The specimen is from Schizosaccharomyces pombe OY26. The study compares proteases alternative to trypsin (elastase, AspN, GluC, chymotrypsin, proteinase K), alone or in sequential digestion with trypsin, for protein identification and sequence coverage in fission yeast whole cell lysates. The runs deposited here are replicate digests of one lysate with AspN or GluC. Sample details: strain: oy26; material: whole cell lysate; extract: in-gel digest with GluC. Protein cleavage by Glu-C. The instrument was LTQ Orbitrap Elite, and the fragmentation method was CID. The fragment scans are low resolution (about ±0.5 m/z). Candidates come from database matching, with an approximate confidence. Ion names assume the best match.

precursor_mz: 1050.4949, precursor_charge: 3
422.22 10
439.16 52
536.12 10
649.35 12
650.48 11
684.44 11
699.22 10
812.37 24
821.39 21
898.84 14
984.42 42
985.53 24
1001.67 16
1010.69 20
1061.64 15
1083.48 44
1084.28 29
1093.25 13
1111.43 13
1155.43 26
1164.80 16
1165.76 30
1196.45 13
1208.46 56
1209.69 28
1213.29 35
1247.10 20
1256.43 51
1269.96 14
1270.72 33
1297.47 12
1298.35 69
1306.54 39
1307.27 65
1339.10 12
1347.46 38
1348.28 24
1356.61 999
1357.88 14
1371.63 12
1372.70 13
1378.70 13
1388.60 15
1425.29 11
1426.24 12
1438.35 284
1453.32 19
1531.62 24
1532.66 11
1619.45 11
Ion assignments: {"y3 +YQE": 439.16, "y10": 1208.46, "y12 +C(cam)Y": 1531.62, "y18^2": 1083.48, "b7": 821.39, "b8 +Y": 984.42, "b22^2": 1306.54, "b23^2 +V": 1356.61, "b8 isotope": 985.53, "y12 isotope": 1532.66}
Interpretation: TAKPYFIYPGYAFVC(cam)YPNRDSTVYQE
Probability correct: 0.90
Next best: -
Modifications: carbamidomethylation on C15 | Molecular formula: C148H205N33O42S | Calculated mass: 3148.4641 Da | Explained intensity: 54% | Bonds covered: 6 of 25 | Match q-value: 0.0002 | Protein match: Saccharopine dehydrogenase [NADP(+), L-glutamate-forming] (lys9, O59711) | Location: 205-230 | Organism: Schizosaccharomyces pombe | Measured neutral mass: 3148.463 Da